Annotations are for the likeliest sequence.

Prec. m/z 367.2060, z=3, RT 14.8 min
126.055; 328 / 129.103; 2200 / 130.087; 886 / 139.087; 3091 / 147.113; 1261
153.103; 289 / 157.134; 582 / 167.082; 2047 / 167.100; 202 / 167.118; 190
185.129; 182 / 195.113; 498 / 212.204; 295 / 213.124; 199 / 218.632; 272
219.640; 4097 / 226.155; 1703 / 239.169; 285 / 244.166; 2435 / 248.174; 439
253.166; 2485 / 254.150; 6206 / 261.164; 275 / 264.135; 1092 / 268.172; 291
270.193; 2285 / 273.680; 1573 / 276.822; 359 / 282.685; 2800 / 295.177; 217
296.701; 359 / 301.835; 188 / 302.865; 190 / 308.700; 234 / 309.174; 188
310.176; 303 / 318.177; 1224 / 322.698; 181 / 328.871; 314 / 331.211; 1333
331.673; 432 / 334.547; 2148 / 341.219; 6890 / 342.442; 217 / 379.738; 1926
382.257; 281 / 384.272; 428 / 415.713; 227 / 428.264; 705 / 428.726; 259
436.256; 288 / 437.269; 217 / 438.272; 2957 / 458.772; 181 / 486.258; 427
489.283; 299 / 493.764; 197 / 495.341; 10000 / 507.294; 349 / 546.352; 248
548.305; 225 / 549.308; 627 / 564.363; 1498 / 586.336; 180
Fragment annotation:
  129.103 y1-H2O
  130.087 y1-NH3
  147.113 y1
  167.118 int(PP-CO)
  195.113 int(PP)
  219.640 y4++
  226.155 y2-H2O
  239.169 b4-H2O++
  244.166 y2
  248.174 b4++
  253.166 b2-NH3
  254.150 y5-H3PO4++
  270.193 b2
  282.685 b5-H3PO4++
  331.211 b6-H3PO4++
  331.673 b5++
  334.547 parent-H3PO4+++
  341.219 y3
  379.738 b7-H3PO4++
  382.257 int(RPK)
  415.713 y7++
  428.264 b8-H3PO4++
  428.726 b7++
  438.272 y4
  493.764 y8++
  495.341 b4
  507.294 y5-H3PO4
  564.363 b5-H3PO4
Best hit: LRPKS(+79.97)PPPK (0.99)
Modifications: phosphorylation on S5; Elemental formula: C47H83N14O14P; Mass error: +1.0 ppm; Share of listed intensity explained: 76%; Cleavages seen: 7 of 8; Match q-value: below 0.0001; Neutral mass: 1098.596 Da; Stretches of unproven order: P3-K4

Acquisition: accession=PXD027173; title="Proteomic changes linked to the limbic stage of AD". Organism of origin: Homo sapiens. The sample: material: brain tissue, entorhinal cortex; clinical group: Alzheimer's disease (Braak stage III-IV); extract: Fe(III)-IMAC phosphopeptide enrichment. Protease used: trypsin. Instrument used: Q Exactive HF. Fragmentation used: HCD.